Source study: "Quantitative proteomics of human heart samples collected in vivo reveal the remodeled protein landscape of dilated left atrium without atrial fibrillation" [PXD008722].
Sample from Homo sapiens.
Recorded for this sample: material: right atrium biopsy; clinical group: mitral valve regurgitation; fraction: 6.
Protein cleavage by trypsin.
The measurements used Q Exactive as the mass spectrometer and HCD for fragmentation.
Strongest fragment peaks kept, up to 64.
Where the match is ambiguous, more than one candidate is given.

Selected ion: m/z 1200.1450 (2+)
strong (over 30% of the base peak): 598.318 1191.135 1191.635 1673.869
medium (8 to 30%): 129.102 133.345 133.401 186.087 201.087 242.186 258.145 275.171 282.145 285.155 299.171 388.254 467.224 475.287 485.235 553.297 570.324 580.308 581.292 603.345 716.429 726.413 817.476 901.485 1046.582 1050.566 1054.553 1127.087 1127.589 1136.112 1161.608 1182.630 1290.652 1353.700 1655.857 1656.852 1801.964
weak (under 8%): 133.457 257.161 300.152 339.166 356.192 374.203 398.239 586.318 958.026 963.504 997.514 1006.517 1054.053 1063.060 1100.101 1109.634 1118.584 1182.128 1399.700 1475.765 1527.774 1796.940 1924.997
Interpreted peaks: 129.102 [y1-18], 186.087 [int GQ], 201.087 [b2], 242.186 [int LK], 257.161 [y2-18], 258.145 [y2-17], 275.171 [y2], 282.145 [b3-18], 285.155 [int VGQ], 299.171 [int GQL], 300.152 [b3], 339.166 [b4-18], 356.192 [int AVGQ], 388.254 [y3], 398.239 [int VGQL], 467.224 [b5-18], 475.287 [y4], 485.235 [b5], 570.324 [a6], 580.308 [b6-18], 581.292 [b6-17], 586.318 [y5-17], 598.318 [b6], 603.345 [y5], 716.429 [y6], 726.413 [b7], 817.476 [y7], 901.485 [y16^2], 958.026 [y17^2], 997.514 [b19-18^2], 1006.517 [b19^2], 1046.582 [y9], 1050.566 [y19^2], 1054.053 [b20-18^2], 1054.553 [b20-17^2], 1063.060 [b20^2], 1100.101 [y20^2], 1109.634 [b11], 1118.584 [b21-17^2], 1127.087 [b21^2], 1127.589 [b21^2 isotope], 1161.608 [y10], 1191.135 [parent-18^2], 1191.635 [parent-17^2], 1290.652 [y11], 1353.700 [b13], 1475.765 [y13], 1655.857 [y15-18], 1656.852 [y15-17], 1673.869 [y15], 1796.940 [b17], 1801.964 [y16], 1924.997 [b18]
Sequences that fit:
- EAVGQLKPTGKEDTQTLQSLQK: 99%
PTMs: none | Elemental formula: C102H175N29O37 | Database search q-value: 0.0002 | Source protein: Nestin (NES, P48681) | Residues: 609-630 | Neutral mass: 2398.275 Da | Residues the ladder does not order: E1-A2, G4-Q5, P8-T9, G10-K11, T14-Q15